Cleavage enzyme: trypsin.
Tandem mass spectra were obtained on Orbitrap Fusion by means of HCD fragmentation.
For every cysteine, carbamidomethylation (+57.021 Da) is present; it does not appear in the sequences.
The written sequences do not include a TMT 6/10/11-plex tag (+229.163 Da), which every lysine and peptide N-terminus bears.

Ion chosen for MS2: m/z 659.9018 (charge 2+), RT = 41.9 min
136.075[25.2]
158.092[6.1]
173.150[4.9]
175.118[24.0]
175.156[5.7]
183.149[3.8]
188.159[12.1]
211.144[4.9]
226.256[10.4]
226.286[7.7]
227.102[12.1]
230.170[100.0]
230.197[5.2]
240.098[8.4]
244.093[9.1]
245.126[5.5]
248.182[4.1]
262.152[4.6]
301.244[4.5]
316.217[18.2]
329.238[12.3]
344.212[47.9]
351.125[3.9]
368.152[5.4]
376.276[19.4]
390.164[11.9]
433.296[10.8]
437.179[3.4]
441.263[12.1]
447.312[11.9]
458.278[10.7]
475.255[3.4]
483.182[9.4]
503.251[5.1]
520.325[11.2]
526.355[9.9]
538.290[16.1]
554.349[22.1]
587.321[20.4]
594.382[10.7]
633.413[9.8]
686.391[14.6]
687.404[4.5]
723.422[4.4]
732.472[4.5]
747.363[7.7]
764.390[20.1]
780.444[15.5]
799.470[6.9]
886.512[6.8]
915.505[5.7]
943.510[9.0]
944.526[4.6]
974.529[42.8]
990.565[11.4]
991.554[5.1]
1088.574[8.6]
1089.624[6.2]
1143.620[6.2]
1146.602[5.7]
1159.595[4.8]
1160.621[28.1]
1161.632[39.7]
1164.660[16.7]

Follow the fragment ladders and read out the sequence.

Converting the precursor at m/z 659.9018 (2+) to neutral mass gives 1317.789 Da.

y-ion series, C-terminus onward, starting at 19.018 (water plus a proton):
y1 376.276: +357.258 = K(+229.16)
y2 433.296: +57.020 = G
y3 520.325: +87.029 = S
y4 633.413: +113.088 = L/I
y5 732.472: +99.059 = V
y7 990.565: +258.093 = possibly E + E
From: last y ion; to: whole peptide (MH+); difference: 328.23 = V with the terminal +229.16

From the N-terminus, the b series, with one proton (1.007) as its origin:
b1 329.238: +328.231 = V with the terminal +229.16
b2 458.278: +129.040 = E
b3 587.321: +129.043 = E
b4 686.391: +99.070 = V
b5 799.470: +113.079 = L/I
b6 886.512: +87.042 = S
The whole peptide (MH+ - H2O) lies 414.27 above the last b ion, matching maybe G + K(+229.16); order not shown

The spectrum is assigned to VEEVLSGK, calculated mass 1317.791 Da. The mass differences alone cannot distinguish L from I.

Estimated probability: 99%
Labelled peaks: {"y_1+ +K": 376.276, "y_2+ +G": 433.296, "y_3+ +S": 520.325, "y_4+ +L": 633.413, "y_5+ +V": 732.472, "y_7+ +EE": 990.565, "b_1+ +V": 329.238, "b_2+ +E": 458.278, "b_3+ +E": 587.321, "b_4+ +V": 686.391, "b_5+ +L": 799.470, "b_6+ +S": 886.512, "a_1+": 301.244, "cleaved tag": 230.170}